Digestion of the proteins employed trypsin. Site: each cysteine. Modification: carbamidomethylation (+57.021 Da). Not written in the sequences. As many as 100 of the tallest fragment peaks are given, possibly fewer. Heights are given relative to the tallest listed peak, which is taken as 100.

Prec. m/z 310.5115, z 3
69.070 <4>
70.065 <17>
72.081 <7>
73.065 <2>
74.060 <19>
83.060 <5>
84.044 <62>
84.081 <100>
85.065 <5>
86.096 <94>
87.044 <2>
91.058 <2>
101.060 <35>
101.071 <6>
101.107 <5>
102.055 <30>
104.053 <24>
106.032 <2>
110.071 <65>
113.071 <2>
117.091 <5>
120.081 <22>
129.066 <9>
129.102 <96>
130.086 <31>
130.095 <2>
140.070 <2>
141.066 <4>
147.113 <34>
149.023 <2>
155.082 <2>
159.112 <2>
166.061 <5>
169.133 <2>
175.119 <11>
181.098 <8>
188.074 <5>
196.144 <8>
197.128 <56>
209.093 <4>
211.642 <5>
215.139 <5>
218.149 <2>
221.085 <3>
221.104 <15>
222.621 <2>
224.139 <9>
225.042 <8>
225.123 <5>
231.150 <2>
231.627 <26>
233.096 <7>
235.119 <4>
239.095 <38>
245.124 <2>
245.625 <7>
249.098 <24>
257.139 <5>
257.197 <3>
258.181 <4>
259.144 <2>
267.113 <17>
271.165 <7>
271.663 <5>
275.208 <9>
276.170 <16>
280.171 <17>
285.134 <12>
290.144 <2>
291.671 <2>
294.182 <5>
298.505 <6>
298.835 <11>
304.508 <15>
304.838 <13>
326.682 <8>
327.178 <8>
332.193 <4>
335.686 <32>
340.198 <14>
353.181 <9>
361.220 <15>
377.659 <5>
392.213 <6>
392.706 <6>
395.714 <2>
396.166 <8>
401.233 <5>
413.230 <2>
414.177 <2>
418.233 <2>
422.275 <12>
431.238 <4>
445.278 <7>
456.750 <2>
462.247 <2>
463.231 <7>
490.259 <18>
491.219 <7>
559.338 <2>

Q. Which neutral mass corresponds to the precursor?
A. Taking the proton mass 1.00728 off the m/z and then multiplying by 3 gives 928.513 Da.

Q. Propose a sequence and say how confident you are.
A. QLEHFKK (98%)

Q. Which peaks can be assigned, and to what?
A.
ion	m/z
y1	147.11
y1++	74.06
y2	275.21
y3	422.28
y3++	211.64
y4	559.34
y4++	280.17
y6++	401.23
b6++	392.21
y1-H2O	129.10
y1-NH3	130.09
y2-H2O	257.20
y2-NH3	258.18
y5-H2O++	335.69
b2-H2O	224.14
b2-NH3	225.12
b3-H2O	353.18
b4-NH3	491.22
b4-H2O++	245.63
a1	101.07
parent-H2O+++	304.51
parent-NH3+++	304.84
EHF-H2O internal	396.17
HFK internal	413.23
EHF internal	414.18
immonium E-H2O	84.04
immonium K-NH3	84.08
immonium L/I	86.10
immonium K	101.11
immonium E	102.06
immonium H	110.07
immonium F	120.08

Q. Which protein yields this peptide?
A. Catalase (katA, P77872, Helicobacter pylori), residues 464 to 470.

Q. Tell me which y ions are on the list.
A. y1, y2, y3, y4 and y6.

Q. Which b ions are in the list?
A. b6.

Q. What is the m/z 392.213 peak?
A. The m/z 392.213 peak is b6++, meaning the first 6 residues (QLEHFK), charge 2+.